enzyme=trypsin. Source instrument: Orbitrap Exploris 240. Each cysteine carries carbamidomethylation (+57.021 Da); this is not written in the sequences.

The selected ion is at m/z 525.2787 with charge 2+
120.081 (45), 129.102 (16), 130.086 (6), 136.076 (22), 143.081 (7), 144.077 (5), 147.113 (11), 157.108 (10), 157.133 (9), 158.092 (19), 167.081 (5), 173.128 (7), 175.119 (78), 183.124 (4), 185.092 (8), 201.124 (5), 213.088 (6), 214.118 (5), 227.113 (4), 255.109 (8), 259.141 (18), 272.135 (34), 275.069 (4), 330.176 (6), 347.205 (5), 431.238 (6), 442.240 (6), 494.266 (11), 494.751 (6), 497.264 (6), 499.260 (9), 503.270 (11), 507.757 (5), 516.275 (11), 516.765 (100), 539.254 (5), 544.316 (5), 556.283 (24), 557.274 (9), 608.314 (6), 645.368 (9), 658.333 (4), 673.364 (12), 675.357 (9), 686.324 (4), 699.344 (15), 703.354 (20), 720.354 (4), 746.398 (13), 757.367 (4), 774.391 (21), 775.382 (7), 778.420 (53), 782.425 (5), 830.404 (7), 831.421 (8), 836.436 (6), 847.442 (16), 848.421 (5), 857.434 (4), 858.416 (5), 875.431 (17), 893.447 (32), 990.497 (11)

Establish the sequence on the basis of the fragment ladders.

Precursor record: m/z 525.2787 | charge 2+ | neutral mass 1048.543 Da.

y ions in order from the C-terminus, measured from water plus a proton (19.018):
y1 175.119: +156.101 = R
y3 347.205: +172.086 = a gap that could be A + T
y4 494.266: +147.061 = F
y5 608.314: +114.048 = N
y7 778.420: +170.106 = a gap that could be A + V, or G + L/I
y8 893.447: +115.027 = D
Gap from the last y ion to MH+: 156.10 = R

b-ion series, N-terminus onward, starting at 1.007 (a proton):
b2 272.135: +271.128 = a gap that could be D + R
b4 442.240: +170.105 = a gap that could be A + V, or G + L/I
b5 556.283: +114.043 = N
b6 703.354: +147.071 = F
b7 774.391: +71.037 = A
b8 875.431: +101.040 = T
What remains between the final b ion and the whole peptide (MH+, less water)? 156.11 = R

These steps get as far as RD<170.105>NFATR, leaving the gaps open.

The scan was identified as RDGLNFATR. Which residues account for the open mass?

170.105 = GL (calculated 170.106)
Total: 1048.541 Da calculated, 1048.543 Da from the precursor.

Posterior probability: 0.99
Peak assignments: 516.765 parent-NH3²⁺, 175.119 y1, 778.420 y7, 120.081 imm F, 272.135 b2, 893.447 y8, 556.283 b5, 774.391 b7, 703.354 b6, 158.092 y1-NH3, 259.141 y2-NH3, 875.431 b8, 847.442 a8, 746.398 a7, 494.266 y4, 516.275 parent-H2O²⁺, 157.108 y1-H2O, 675.357 a6, 255.109 b2-NH3, 608.314 y5, 442.240 b4, 330.176 y3-NH3, 347.205 y3, 539.254 b5-NH3, 858.416 b8-NH3, 757.367 b7-NH3, 686.324 b6-NH3